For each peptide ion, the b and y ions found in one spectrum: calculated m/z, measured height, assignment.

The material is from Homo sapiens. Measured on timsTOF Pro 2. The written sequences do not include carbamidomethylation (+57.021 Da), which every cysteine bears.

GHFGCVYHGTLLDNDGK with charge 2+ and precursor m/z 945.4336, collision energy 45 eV
399.178  1.000 <b4>
433.204  0.696 <y4>
559.208  0.613 <b5>
821.340  0.286 <b7>
932.468  0.577 <y9>
958.399  0.339 <b8>
1069.527  0.411 <y10>
1457.663  0.387 <b13>

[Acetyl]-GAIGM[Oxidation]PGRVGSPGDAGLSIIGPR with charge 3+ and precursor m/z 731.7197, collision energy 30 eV
272.172  0.608 <y2>
442.272  0.500 <y9++>
442.277  1.000 <y4>
576.822  0.600 <y12++>
804.944  0.350 <y17++>
819.899  0.477 <b18++>
876.441  0.789 <b19++>
955.499  0.450 <y20++>
961.494  0.769 <b21++>
1012.041  0.554 <y21++>
1152.637  0.292 <y12>

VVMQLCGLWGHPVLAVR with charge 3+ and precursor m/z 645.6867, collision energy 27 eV
396.248  0.542 <y7++>
458.243  0.703 <b4>
517.798  0.437 <y9++>
571.327  0.523 <b5>
574.340  0.365 <y10++>
602.851  0.331 <y11++>
654.430  0.207 <y6>
682.866  0.430 <y12++>
731.358  0.325 <b6>
739.408  1.000 <y13++>
795.918  0.437 <b14++>
803.438  0.542 <y14++>
831.436  0.533 <b15++>
868.958  0.291 <y15++>
918.492  0.501 <y16++>
1204.695  0.356 <y11>

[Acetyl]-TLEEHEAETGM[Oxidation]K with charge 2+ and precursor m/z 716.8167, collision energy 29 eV
652.294  0.636 <b5>
652.297  0.532 <y6>
781.336  0.673 <b6>
781.340  0.423 <y7>
918.399  0.364 <y8>
1047.441  1.000 <y9>
1139.485  0.350 <b10>
1176.484  0.114 <y10>
1286.521  0.150 <b11>

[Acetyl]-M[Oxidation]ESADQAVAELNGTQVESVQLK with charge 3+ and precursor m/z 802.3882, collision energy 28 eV
260.197  0.387 <y2>
658.364  1.000 <y12++>
791.288  0.049 <b7>
802.467  0.225 <y7>
930.525  0.520 <y8>
1088.595  0.333 <y10>
1203.520  0.377 <b11>
1475.632  0.098 <b14>

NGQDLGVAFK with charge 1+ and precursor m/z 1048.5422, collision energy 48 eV
464.287  0.267 <y4>
521.308  0.679 <y5>
634.392  1.000 <y6>
684.331  0.515 <b7>
749.419  0.667 <y7>
755.368  0.430 <b8>
902.437  0.400 <b9>

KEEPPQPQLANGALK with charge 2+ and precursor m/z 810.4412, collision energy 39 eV
387.187  0.784 <b3>
502.298  0.561 <y5>
686.420  0.849 <y7>
709.352  0.475 <b6>
806.404  0.065 <b7>
814.478  0.453 <y8>
911.531  1.000 <y9>
1118.584  0.468 <b10>
1136.642  0.410 <y11>
1233.695  0.503 <y12>

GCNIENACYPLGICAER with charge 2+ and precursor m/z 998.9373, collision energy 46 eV
218.059  0.046 <b2>
304.162  0.029 <y2>
332.102  0.175 <b3>
375.199  0.096 <y3>
445.186  0.223 <b4>
535.229  0.470 <y4>
574.229  0.101 <b5>
648.313  0.105 <y5>
688.272  0.101 <b6>
705.335  0.411 <y6>
759.309  0.388 <b7>
818.419  0.115 <y7>
915.472  1.000 <y8>
919.340  0.163 <b8>
1078.535  0.228 <y9>
1082.403  0.101 <b9>
1179.456  0.016 <b10>
1238.566  0.371 <y10>
1292.540  0.051 <b11>
1309.603  0.148 <y11>
1349.561  0.016 <b12>
1423.646  0.093 <y12>
1462.645  0.010 <b13>
1552.688  0.085 <y13>
1622.676  0.003 <b14>
1665.772  0.009 <y14>

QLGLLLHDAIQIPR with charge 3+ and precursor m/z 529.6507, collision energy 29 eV
242.150  0.282 <b2>
385.256  0.204 <y3>
412.255  0.251 <b4>
475.264  1.000 <y8++>
513.314  0.266 <y4>
531.806  0.517 <y9++>
588.348  0.577 <y10++>
626.398  0.194 <y5>
673.401  0.508 <y12++>
697.436  0.467 <y6>
729.943  0.313 <y13++>
812.462  0.417 <y7>
949.521  0.332 <y8>
1062.605  0.385 <y9>